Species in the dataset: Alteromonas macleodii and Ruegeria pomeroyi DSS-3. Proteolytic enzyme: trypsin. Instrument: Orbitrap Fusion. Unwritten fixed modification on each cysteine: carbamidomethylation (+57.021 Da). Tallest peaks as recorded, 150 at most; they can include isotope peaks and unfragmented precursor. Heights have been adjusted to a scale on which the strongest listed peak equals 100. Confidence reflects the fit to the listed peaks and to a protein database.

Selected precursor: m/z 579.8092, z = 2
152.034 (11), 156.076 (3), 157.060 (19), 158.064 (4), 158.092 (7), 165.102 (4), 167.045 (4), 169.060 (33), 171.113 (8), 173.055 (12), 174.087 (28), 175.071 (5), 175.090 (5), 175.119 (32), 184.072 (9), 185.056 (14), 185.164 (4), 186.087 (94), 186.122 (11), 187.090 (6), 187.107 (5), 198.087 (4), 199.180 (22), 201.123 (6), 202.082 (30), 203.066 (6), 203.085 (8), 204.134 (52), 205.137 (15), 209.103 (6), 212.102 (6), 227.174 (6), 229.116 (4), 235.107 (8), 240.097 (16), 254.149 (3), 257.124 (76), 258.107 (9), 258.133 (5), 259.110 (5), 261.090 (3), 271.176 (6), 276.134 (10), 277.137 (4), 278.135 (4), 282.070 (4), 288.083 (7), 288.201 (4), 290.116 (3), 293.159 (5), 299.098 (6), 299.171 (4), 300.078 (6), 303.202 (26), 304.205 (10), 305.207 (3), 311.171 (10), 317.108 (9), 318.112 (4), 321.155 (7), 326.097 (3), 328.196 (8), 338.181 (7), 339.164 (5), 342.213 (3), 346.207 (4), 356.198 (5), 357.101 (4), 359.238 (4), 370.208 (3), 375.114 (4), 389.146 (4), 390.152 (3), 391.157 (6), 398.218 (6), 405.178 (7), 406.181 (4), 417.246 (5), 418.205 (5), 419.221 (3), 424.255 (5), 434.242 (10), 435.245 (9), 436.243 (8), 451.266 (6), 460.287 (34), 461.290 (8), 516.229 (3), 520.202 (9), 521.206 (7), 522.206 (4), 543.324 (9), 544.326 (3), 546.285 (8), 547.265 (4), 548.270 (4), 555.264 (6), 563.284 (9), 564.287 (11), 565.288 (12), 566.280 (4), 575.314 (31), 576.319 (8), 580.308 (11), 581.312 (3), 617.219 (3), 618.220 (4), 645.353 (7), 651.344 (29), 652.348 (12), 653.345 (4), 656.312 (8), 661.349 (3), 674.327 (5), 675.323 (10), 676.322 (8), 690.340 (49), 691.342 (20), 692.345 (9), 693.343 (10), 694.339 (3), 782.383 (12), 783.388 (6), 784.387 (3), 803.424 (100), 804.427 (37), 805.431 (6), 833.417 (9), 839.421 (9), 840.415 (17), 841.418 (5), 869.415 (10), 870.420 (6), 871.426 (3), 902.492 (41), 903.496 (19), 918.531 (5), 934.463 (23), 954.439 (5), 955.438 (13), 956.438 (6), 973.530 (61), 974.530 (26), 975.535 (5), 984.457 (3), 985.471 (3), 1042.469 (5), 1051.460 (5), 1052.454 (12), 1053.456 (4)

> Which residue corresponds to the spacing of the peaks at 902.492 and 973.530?
Observed 71.038, residue mass 71.037, matched to alanine (A).

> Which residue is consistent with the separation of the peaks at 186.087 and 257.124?
Between the peaks lies a gap of 71.037, matching alanine (A), for which the residue mass is 71.037.

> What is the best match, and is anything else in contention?
* GQAVLDDTALR (confidence 99%)

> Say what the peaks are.
mz,ion
803.424,y7
186.087,b2
257.124,b3
973.530,y9
690.340,y6
902.492,y8
804.427,y7 isotope
460.287,y4
169.060,b2-NH3
175.119,y1
575.314,y5
974.530,y9 isotope
691.342,y6 isotope
903.496,y8 isotope
240.097,b3-NH3
692.345,y6 2nd isotope
171.113,int AV
461.290,y4 isotope
576.319,y5 isotope
158.092,a2
338.181,b4-H2O
451.266,b5-H2O
187.090,b2 isotope
271.176,y2-NH3
805.431,y7 2nd isotope
201.123,int LD-CO
975.535,y9 2nd isotope
339.164,b4-NH3
359.238,y3
288.201,y2
299.171,int QAV
229.116,int LD
342.213,y3-NH3
Likely interfering peptide: IFHAVADAGSLTHAGDR/3 at m/z 579.96, with b3 398.218, y4 418.205, y5 555.264, y6 656.312